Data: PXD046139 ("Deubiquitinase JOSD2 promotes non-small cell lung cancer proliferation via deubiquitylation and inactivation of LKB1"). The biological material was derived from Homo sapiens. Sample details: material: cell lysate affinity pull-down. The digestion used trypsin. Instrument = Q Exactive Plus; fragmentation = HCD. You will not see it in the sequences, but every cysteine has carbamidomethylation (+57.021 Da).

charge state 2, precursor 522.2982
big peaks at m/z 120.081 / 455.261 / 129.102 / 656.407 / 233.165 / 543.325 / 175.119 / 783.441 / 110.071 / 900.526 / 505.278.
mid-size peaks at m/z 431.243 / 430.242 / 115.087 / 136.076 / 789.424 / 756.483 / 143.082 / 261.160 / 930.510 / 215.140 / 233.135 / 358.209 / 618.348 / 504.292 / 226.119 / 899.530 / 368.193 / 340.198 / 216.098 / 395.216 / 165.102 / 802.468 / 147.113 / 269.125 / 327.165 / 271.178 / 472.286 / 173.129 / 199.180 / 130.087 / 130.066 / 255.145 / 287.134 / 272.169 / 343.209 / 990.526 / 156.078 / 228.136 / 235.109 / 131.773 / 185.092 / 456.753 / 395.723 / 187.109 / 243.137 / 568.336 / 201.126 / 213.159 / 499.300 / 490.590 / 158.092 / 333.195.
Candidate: IFTNIPPNK
ID confidence: 0.99
Modifications: none
Formula: C49H78N12O13
Mass error: +0.7 ppm
Cleavages seen: 6 of 8
Species: Homo sapiens
Neutral mass: 1042.582 Da
Residues the ladder does not order: T3-I5
Fragment matches: 147.113 (y1), 358.209 (y3), 455.261 (y4), 228.136 (y4++), 930.510 (y8), 261.160 (b2), 783.441 (b7), 129.102 (y1-H2O), 130.087 (y1-NH3), 340.198 (y3-H2O), 456.753 (y8-H2O++), 233.165 (a2), 120.081 (F immonium)